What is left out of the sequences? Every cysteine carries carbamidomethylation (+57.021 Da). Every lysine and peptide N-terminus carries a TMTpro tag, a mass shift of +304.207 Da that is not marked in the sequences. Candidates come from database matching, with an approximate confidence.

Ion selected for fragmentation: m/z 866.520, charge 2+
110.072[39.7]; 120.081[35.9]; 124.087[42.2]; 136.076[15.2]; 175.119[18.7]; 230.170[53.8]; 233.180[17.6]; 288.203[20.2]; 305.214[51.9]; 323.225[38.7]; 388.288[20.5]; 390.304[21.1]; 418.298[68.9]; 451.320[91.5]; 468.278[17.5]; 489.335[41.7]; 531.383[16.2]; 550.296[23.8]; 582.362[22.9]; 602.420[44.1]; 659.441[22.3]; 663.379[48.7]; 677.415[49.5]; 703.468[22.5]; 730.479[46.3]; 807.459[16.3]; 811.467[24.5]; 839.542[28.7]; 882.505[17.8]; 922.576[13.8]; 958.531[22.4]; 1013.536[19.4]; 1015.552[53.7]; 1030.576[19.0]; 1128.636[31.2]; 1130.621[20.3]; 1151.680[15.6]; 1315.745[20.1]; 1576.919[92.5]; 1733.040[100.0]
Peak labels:
451.320: y1
582.362: y2
811.467: y4
882.505: y5
1130.621: y7
418.298: b1
489.335: b2
602.420: b3
703.468: b4
390.304: a1
120.081: imm(F)
305.214: whole tag
Interpretation: LALTFATQMK
Conf.: high
PTMs: only the fixed ones | Theoretical neutral mass: 1731.0250 Da | Share of listed intensity explained: 33% | Cleavages seen: 8 of 9 | Organism: Python bivittatus | Order not shown by the fragments: T7-Q8

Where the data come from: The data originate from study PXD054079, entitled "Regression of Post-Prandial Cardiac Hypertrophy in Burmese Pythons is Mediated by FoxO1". Sampled organism(s): Python bivittatus. Sample conditions: material: heart ventricle tissue; mixed: pooled feeding timepoints (TMT multiplex). Proteins were cut into peptides with trypsin. Acquisition instrument: Q Exactive HF-X. Multiply charged fragments may be listed at their singly charged m/z, since the data were charge-deconvoluted.